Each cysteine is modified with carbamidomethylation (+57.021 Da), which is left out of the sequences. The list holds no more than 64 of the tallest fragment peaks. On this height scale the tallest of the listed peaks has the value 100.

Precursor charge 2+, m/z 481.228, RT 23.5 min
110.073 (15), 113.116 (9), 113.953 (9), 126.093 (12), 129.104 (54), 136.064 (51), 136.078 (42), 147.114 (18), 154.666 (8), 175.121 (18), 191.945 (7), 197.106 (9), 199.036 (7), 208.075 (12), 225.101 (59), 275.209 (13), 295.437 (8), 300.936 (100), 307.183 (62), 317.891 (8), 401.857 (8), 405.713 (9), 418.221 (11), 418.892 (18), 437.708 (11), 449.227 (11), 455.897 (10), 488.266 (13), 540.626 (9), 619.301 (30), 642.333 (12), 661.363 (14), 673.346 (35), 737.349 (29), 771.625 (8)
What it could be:
1. SHAM(+15.99)TGWR [98%]
PTMs: oxidation on M4 | Neutral mass: 960.441 Da | Residues whose order the peaks leave open: A3-T5, G6-W7
Interpreted peaks:
110.073 → imm. H
175.121 → y1
197.106 → a2
225.101 → b2
418.221 → y3
437.708 → y7²⁺
449.227 → parent-CH4SO²⁺
673.346 → y6-CH4SO
737.349 → y6

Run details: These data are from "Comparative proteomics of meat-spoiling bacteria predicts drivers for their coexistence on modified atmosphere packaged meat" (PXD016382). Conditions of this sample: material: bacterial cells; medium: meat simulation medium; time: exponential growth phase. Protein digestion was performed with trypsin. Acquired on Q Exactive HF-X with HCD.